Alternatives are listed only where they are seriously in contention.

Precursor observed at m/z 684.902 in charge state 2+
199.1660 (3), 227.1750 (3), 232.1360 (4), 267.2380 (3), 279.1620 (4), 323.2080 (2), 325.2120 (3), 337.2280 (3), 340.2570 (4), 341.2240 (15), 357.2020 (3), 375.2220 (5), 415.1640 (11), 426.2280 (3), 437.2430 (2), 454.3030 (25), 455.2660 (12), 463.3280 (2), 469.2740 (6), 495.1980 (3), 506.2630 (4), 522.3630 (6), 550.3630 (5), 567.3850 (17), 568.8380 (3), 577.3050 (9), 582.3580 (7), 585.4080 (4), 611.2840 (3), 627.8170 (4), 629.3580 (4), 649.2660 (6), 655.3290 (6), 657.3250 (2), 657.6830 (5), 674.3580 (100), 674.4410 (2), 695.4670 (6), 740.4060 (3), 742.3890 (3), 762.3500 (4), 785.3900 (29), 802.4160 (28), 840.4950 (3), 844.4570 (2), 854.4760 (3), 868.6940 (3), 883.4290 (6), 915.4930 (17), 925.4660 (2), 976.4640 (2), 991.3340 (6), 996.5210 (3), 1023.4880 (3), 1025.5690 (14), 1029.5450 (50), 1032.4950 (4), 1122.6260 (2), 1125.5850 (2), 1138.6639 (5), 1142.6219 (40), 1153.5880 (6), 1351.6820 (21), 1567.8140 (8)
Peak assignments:
- 227.1750: b2
- 340.2570: b3
- 375.2220: y3
- 415.1640: int(PAMD)
- 454.3030: b4
- 469.2740: int(INIQ)
- 506.2630: y4
- 550.3630: b5-NH3
- 567.3850: b5
- 577.3050: y5
- 657.3250: y6-NH3
- 674.3580: y6
- 785.3900: y7-NH3
- 802.4160: y7
- 915.4930: y8
- 1029.5450: y9
- 1125.5850: y10-NH3
- 1142.6219: y10
ID: LIINIQPAMDIK
Probability: 99%
Molecular formula: C62H109N15O17S; Theoretical neutral mass: 1367.7847 Da; Share of listed intensity explained: 62%; Backbone bonds with an ion: 8 of 11; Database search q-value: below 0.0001; From protein: Glucose-6-phosphate 1-dehydrogenase (zwf, A0A1J7C3Z2); Location: 381-392; Taxon: Flavobacterium johnsoniae

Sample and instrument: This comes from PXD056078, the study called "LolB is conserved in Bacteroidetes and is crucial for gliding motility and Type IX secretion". Species: Flavobacterium johnsoniae. The protease here was trypsin. Mass spectrometer: timsTOF Pro.